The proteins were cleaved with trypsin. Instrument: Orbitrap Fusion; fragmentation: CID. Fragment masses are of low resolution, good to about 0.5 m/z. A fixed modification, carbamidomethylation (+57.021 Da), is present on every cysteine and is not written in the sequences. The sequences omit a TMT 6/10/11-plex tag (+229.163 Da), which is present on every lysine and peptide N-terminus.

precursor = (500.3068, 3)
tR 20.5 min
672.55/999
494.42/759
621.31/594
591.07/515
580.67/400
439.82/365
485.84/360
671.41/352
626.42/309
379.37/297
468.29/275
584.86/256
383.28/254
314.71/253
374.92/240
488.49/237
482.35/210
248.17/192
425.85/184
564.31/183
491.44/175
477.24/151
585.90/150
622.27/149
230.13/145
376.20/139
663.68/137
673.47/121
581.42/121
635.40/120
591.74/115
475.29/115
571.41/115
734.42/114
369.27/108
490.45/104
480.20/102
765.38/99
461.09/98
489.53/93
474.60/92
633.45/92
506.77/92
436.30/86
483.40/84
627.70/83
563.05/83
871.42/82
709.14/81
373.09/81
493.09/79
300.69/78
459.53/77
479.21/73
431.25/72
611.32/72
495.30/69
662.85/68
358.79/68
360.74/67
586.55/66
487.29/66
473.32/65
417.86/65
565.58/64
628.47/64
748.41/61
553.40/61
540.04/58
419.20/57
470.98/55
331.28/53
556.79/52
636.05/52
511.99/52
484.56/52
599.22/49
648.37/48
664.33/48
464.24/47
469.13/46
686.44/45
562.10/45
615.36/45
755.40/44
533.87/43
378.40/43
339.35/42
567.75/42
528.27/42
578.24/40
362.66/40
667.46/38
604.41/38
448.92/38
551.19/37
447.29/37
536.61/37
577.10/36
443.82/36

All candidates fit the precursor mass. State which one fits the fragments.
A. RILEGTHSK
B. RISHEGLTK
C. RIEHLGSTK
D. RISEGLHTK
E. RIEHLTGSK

Option: C; peptide: RIEHLGSTK. Ion matches (b and y): 5 for A, 6 for B, 15 for C, 5 for D and 12 for E.

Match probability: 0.98
Assignments: 314.71 b3++; 376.20 y1; 383.28 b4++; 436.30 y6++; 439.82 b5++; 468.29 b6++; 477.24 y2; 482.35 b2-NH3; 483.40 b2-NH3 isotope; 494.42 p-H2O+++; 564.31 y3; 621.31 y4; 622.27 y4 isotope; 734.42 y5; 765.38 b4; 871.42 y6